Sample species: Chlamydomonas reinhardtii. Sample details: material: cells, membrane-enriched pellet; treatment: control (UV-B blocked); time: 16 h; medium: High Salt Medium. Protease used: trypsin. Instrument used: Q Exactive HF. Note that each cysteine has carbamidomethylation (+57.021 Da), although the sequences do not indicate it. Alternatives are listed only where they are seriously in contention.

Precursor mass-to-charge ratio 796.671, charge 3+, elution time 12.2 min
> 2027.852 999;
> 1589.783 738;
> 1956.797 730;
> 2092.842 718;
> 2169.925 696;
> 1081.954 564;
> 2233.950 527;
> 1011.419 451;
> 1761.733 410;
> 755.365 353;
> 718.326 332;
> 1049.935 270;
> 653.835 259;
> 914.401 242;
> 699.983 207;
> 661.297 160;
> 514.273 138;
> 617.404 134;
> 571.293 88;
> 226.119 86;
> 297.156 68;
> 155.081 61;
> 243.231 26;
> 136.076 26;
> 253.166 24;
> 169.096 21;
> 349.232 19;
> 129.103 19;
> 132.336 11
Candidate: GPAAAEEAGRDEEEEEM(ox)GPGGAGR
Confidence: probable, 90%
Other possibilities: none
PTMs: oxidation on M17
Chemical formula: C93H146N30O42S
Monoisotopic mass: 2386.9932 Da
Share of listed intensity explained: 42%
Bond coverage: 6 of 23
Taxon: Chlamydomonas reinhardtii
Fragment assignments: 2027.852 y20-CH4SO, 2169.925 y22-CH4SO, 1081.954 y21(2+), 2233.950 y22, 718.326 y8, 514.273 y6, 571.293 y7, 226.119 b3, 297.156 b4, 155.081 b2